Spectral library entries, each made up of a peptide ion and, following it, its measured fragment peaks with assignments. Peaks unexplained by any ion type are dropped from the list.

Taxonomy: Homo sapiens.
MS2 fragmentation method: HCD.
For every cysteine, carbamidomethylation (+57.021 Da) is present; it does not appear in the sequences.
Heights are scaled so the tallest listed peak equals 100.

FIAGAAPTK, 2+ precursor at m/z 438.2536
120.081, 86 (Imm-F)
129.102, 7 (y1-H2O)
130.086, 4 (y1-NH3)
147.113, 11 (y1)
171.113, 2 (int. PT-CO)
199.108, 6 (int. PT)
200.103, 10 (int. AGA)
230.150, 2 (y2-H2O)
233.165, 100 (a2)
248.160, 6 (y2)
261.160, 17 (b2)
271.140, 6 (int. AGAA)
327.203, 7 (y3-H2O)
345.213, 72 (y3)
416.250, 11 (y4)
487.290, 4 (y5)
544.309, 20 (y6)
597.339, 3 (y7-H2O)
615.346, 99 (y7)
728.430, 6 (y8)
Confidence in the match: 0.99

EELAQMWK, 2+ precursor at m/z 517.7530
129.102, 17 (y1-H2O)
130.086, 14 (y1-NH3)
147.113, 39 (y1)
185.128, 9 (int. LA)
200.102, 9 (int. AQ)
231.097, 15 (a2)
241.082, 44 (b2-H2O)
259.092, 14 (b2)
318.128, 8 (int. MW)
333.192, 64 (y2)
354.166, 98 (b3-H2O)
425.203, 42 (b4-H2O)
464.232, 44 (y3)
574.277, 15 (y4-H2O)
575.270, 31 (y4-NH3)
592.289, 60 (y4)
646.302, 17 (y5-NH3)
663.328, 100 (y5)
776.413, 47 (y6)
Confidence in the match: 0.99

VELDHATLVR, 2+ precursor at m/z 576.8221
110.071, 46 (Imm-H)
175.119, 73 (y1)
201.123, 100 (a2)
215.139, 64 (int. TL)
229.118, 98 (b2)
243.134, 26 (int. EL)
253.093, 28 (int. DH)
348.711, 82 (y6^2)
406.223, 30 (y7^2)
462.765, 31 (y8^2)
488.319, 54 (y4)
518.282, 26 (y9-H2O^2)
527.287, 24 (y9^2)
559.354, 95 (y5)
696.415, 93 (y6)
811.441, 64 (y7)
924.525, 67 (y8)
Confidence in the match: 0.99

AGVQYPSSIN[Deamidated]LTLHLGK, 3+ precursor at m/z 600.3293
129.103, 100 (y1-H2O)
130.086, 15 (y1-NH3)
136.076, 48 (Imm-Y)
147.113, 26 (y1)
157.097, 27 (int. GV)
173.129, 16 (int. SI-CO)
201.124, 21 (int. SI)
204.134, 21 (y2)
228.135, 65 (b3)
317.219, 21 (y3)
454.277, 29 (y4)
500.236, 20 (int. PSSIN[Deamidated])
567.363, 18 (y5)
640.865, 82 (y12^2)
668.413, 24 (y6)
722.397, 34 (y13^2)
896.521, 55 (y8)
1096.632, 28 (y10)
1183.668, 33 (y11)
1280.720, 36 (y12)
Confidence in the match: 0.99